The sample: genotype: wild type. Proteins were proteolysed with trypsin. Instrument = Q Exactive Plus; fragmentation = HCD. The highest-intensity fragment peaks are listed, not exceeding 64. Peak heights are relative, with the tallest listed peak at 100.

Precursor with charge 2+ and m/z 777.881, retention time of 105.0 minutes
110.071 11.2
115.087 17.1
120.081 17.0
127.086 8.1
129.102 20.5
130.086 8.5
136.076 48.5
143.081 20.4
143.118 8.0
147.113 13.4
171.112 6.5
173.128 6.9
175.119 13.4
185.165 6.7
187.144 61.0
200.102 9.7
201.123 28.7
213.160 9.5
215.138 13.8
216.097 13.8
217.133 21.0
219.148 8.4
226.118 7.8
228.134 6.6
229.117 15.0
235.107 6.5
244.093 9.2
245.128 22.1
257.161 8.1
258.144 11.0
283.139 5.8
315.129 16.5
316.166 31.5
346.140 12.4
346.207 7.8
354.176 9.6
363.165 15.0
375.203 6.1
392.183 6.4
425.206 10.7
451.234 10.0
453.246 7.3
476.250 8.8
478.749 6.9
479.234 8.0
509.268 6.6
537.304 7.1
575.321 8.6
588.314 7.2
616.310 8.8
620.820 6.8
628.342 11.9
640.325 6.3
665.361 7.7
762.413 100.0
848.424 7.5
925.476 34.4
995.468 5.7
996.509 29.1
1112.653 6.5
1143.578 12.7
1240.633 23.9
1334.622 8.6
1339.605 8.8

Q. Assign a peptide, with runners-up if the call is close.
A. AAGDPFAYPGAGGLYK
Estimated probability: 99%

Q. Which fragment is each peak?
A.
a2: 115.09
immonium F: 120.08
y1-H2O: 129.10
y1-NH3: 130.09
immonium Y: 136.08
b2: 143.08
internal-GL-CO: 143.12
y1: 147.11
internal-GL: 171.11
b3: 200.10
internal-PF-CO: 217.13
internal-PGA: 226.12
internal-GGL: 228.13
internal-AY: 235.11
internal-AGD: 244.09
internal-PF: 245.13
internal-PGAG: 283.14
b4: 315.13
internal-PFA: 316.17
internal-PGAGGL: 453.25
y5: 537.30
y12^2: 620.82
y7: 665.36
y8: 762.41
y9: 925.48
y10: 996.51
y11: 1143.58
y12: 1240.63

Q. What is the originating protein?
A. SRC kinase signaling inhibitor 1 (Srcin1, A0A571BG39), residues 414 to 429.